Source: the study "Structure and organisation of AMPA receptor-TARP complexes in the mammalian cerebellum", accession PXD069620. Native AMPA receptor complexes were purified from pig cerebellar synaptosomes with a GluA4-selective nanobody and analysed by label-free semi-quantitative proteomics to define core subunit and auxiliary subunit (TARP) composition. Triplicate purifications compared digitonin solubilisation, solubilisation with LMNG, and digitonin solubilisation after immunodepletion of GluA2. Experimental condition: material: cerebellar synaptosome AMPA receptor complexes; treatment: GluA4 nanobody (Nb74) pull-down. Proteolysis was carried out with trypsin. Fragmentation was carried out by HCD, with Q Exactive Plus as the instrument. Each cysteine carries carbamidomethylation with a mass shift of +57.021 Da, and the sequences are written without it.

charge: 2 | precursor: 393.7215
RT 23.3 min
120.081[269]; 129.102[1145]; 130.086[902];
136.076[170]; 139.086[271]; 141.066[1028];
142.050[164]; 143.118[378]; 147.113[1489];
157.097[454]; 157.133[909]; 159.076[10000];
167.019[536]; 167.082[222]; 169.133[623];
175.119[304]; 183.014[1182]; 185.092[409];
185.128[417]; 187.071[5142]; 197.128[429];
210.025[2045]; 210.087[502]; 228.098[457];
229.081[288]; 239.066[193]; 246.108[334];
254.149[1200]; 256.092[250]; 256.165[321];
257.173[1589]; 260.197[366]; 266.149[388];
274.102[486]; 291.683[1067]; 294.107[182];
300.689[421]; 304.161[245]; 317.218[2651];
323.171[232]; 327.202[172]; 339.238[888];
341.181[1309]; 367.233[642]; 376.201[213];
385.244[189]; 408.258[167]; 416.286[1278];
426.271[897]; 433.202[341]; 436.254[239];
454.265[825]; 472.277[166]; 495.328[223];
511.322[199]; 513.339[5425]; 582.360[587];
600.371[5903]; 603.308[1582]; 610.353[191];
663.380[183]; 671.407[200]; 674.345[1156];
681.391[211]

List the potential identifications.
1. DASPVGIK (99%)

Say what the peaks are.
159.076	a2
600.371	y6
513.339	y5
187.071	b2
317.218	y3
257.173	y5++
147.113	y1
341.181	internal-SPVG
416.286	y4
254.149	internal-PVG
129.102	y1-H2O
291.683	y6-H2O++
130.086	y1-NH3
367.233	internal-PVGI
169.133	internal-PV-CO
582.360	y6-H2O
274.102	b3
157.097	internal-VG
197.128	internal-PV
300.689	y6++
185.092	internal-SP
260.197	y2
246.108	a3
256.092	b3-H2O
167.082	internal-SP-H2O
671.407	y7
327.202	y7-H2O++

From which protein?
Voltage-dependent calcium channel gamma-2 subunit (CACNG2, A0A4X1U4N8), residues 251 to 258 (shared; other genes: 1).

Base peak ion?
That's a2 at m/z 159.076, in other words the first 2 residues (DA), charge 1+, minus CO.

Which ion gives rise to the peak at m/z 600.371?
m/z 600.371 is labelled y6, which refers to the last 6 residues (SPVGIK), charge 1+.

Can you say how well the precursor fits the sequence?
The error is +0.2 ppm, given a calculated m/z of 393.7214.